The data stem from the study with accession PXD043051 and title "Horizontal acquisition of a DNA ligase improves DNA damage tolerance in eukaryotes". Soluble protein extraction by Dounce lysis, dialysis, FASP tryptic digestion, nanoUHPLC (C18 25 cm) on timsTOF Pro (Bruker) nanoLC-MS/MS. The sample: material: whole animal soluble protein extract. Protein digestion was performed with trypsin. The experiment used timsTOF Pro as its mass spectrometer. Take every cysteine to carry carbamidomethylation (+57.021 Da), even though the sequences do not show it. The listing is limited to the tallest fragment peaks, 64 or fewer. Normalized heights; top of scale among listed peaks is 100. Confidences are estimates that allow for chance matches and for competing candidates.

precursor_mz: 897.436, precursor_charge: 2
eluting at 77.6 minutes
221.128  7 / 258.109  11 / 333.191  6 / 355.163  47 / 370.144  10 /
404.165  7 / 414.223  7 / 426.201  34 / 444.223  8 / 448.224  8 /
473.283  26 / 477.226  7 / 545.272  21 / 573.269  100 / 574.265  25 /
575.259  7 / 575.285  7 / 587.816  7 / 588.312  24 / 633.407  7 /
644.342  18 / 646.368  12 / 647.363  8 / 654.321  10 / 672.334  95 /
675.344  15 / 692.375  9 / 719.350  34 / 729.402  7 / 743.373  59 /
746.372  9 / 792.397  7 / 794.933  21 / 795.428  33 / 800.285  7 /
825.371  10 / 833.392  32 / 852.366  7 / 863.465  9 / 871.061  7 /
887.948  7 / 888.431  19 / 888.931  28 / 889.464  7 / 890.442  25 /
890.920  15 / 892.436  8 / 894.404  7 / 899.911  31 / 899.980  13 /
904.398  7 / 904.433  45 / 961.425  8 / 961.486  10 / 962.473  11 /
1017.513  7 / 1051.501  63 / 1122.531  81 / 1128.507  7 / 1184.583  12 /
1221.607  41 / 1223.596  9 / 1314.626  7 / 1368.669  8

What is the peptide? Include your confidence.
PAGEAFVAFANMDNALR
Posterior probability: 99%

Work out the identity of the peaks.
AGE internal 258.109 | b_4 355.163 | b_5 426.201 | y_4 473.283 | a_6 545.272 | b_6 573.269 | y_5 588.312 | a_7 644.342 | b_7-H2O 654.321 | b_7 672.334 | y_6 719.350 | b_8 743.373 | y_7 833.392 | parent-H2O²⁺ 888.431 | parent-NH3²⁺ 888.931 | b_9 890.442 | y_8 904.433 | b_10 961.486 | y_9 1051.501 | y_10 1122.531 | y_11 1221.607 | y_12 1368.669

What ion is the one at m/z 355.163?
The ion observed at m/z 355.163 is b_4. It represents the first 4 residues (PAGE), charge 1+.

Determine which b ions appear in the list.
b4, b5, b6, b7, b8, b9 and b10.

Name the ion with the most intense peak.
Peak at m/z 573.269, assigned b_6: the first 6 residues (PAGEAF), charge 1+.

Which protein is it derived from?
RRM domain-containing protein (EDS130_LOCUS10303, A0A814A9H8, Adineta ricciae), residues 158 to 174; it is shared, with other genes numbering 1.